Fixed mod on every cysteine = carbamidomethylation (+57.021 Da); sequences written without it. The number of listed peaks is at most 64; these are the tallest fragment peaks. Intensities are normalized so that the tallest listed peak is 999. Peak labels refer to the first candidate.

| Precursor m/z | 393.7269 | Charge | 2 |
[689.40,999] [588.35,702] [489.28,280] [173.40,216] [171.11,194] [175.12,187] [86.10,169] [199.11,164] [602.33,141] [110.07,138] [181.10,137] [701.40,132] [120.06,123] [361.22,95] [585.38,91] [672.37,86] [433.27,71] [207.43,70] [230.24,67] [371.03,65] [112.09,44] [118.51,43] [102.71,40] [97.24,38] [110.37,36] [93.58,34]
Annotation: 175.12 y1+ +R, 361.22 y3+ +SV, 489.28 y4+ +Q, 588.35 y5+ +V, 689.40 y6+ +T, 199.11 b2+ +PT, 672.37 y6-NH3+, 181.10 b2-H2O+, 171.11 a2+, 112.09 imm. R-NH3
Suggested sequence: PTVQSVR, 0.99
Modifications: none
Explained intensity: 66%
Bonds covered: 5 of 6
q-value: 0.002
Organism: Ferrimicrobium acidiphilum
Observed mass: 785.439 Da
Order not fixed by the main ion series: S5-V6

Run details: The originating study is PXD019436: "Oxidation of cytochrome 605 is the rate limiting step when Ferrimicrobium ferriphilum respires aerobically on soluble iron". Source species: Ferrimicrobium acidiphilum DSM 19497. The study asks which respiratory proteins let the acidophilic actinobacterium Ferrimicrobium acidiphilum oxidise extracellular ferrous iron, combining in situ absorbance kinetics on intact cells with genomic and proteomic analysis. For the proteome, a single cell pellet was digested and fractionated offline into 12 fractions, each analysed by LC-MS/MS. Sample details: strain: DSM 19497; material: cells. The proteins underwent trypsin digestion. Instrument: Orbitrap Fusion (fragmentation by HCD).